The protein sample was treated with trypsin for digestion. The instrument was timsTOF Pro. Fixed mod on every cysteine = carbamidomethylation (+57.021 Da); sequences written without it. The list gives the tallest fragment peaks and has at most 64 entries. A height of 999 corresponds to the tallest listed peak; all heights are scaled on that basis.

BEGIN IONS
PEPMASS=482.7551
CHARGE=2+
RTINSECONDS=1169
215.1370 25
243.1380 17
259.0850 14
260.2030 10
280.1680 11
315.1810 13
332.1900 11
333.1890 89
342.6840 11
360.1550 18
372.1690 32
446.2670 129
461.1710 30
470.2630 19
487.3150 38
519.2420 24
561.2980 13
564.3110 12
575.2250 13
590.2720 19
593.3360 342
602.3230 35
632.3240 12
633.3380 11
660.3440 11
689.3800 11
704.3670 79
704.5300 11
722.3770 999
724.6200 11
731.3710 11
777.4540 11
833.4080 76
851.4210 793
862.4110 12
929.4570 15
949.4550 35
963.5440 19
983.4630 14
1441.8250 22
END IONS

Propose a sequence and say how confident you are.
IEEFIASR
Conf.: very strong
Close rivals: n/a

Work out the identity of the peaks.
- 215.14: a2
- 333.19: y3
- 446.27: y4
- 519.24: b4
- 593.34: y5
- 632.32: b5
- 704.37: y6-H2O
- 722.38: y6
- 833.41: y7-H2O
- 851.42: y7